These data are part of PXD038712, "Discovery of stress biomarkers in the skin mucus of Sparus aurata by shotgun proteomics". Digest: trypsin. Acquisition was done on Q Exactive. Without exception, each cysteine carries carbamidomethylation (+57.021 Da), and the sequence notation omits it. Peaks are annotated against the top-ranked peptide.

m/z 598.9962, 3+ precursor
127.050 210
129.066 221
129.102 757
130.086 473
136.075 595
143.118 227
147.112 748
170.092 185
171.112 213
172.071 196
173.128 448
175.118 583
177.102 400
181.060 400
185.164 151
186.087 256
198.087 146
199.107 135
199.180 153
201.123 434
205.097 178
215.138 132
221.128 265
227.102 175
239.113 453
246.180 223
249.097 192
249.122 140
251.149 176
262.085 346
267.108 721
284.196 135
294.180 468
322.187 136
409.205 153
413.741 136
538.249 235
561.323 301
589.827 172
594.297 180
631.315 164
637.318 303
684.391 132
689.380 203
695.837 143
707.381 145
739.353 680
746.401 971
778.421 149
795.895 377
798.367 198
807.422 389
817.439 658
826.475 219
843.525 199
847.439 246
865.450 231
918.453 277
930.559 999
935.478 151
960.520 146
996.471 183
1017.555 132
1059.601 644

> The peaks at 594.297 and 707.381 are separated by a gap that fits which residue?
The spacing comes out at 113.084. That corresponds to leucine or isoleucine (L/I), residue mass 113.084.

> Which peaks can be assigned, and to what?
  147.112 y1 +K
  246.180 y2 +V
  173.128 y3++ +V
  561.323 y5 +TD
  689.380 y6 +Q
  746.401 y7 +G
  817.439 y8 +A
  1017.555 y10 +SL
  172.071 b2 +GN
  594.297 b6
  707.381 b7 +I
  778.421 b8 +A
  865.450 b9 +S
  129.102 y1-H2O
  130.086 y1-NH3
  847.439 b9-H2O
  960.520 b10-H2O
  322.187 internal-ALH

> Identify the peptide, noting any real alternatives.
GNTALHIASLAGQTDVVK
P(correct): 99%
Likely also present: NM(+15.99)QGLVEDFK (2+, m/z 598.79): b2 262.085, y2 294.180, y3 409.205, y4 538.249, y5 637.318, y7 807.422, y8 935.478